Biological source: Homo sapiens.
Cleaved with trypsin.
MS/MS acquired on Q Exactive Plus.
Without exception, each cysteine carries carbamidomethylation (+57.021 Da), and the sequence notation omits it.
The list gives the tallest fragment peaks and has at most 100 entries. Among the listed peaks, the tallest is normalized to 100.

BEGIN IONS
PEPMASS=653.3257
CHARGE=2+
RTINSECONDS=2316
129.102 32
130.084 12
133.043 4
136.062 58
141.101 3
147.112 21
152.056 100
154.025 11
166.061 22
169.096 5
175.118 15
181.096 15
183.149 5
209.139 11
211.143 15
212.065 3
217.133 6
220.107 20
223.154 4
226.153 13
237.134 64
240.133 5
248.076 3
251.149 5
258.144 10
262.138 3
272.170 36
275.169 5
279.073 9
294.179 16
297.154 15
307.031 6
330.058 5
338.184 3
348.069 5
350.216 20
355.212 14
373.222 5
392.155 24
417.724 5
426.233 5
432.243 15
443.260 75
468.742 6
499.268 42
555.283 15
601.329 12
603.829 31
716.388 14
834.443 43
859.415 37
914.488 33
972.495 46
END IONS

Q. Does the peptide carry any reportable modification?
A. Yes - phosphorylation on T3.

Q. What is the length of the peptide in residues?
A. The peptide is 12 residues long.

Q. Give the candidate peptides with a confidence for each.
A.
1. LPT(+79.97)PTSSVPAQK	99%

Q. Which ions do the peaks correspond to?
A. y(4) at 443.260, y(10)-H3PO4²⁺ at 499.268, y(9) at 914.488, y(1)-H2O at 129.102, b(3) at 392.155, y(1) at 147.112, b(3)-H3PO4 at 294.179, b(2) at 211.143, int PAQ at 297.154, y(7) at 716.388, y(1)-NH3 at 130.084, y(2)-NH3 at 258.144, y(4)-NH3 at 426.233, a(2) at 183.149, y(2) at 275.169

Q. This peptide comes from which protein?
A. WW domain-containing adapter protein with coiled-coil (WAC, Q9BTA9), residues 291 to 302.